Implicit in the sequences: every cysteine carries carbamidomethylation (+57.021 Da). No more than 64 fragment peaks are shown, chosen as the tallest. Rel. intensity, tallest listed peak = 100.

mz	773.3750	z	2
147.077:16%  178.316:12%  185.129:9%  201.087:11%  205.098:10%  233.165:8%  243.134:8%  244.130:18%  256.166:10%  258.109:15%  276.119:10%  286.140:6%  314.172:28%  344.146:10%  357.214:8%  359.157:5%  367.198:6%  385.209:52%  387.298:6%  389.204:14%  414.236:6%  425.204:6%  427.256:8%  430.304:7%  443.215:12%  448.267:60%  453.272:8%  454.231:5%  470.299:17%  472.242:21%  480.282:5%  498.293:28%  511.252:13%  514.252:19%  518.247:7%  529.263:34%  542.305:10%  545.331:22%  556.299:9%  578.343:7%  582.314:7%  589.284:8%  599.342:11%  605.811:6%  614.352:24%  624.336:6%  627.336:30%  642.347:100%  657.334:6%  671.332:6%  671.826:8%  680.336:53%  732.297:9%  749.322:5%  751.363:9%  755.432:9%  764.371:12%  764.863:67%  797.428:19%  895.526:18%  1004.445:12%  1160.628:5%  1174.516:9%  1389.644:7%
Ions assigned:
764.86 → parent-NH3^2
797.43 → b8
764.37 → parent-H2O^2
1004.45 → y8
205.10 → y1
542.31 → b5
732.30 → y5-NH3
1389.64 → y12
671.33 → b12^2
605.81 → b11^2
749.32 → y5
Proposed peptide: RATVNPSAPRCMW
Assignment confidence: 0.90
Formula: C65H104N22O18S2 | Monoisotopic mass: 1544.7340 Da | Matched intensity: 16% | Backbone bonds with an ion: 5 of 12 | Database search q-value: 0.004 | Species: Homo sapiens | Precursor neutral mass: 1544.735 Da | Residues the ladder does not order: A2-N5, P6-A8, P9-C11

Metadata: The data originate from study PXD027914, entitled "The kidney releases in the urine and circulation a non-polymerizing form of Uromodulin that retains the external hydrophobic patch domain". Sample origin: Homo sapiens. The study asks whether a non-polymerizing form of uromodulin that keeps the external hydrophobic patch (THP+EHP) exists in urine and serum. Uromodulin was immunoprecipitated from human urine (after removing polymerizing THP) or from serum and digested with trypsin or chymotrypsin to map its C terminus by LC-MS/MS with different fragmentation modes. Sample conditions: method: Orbitrap Fusion Lumos, chymotrypsin digest, EThcD. Protease for the digest: chymotrypsin. Which fragmentation method? HCD.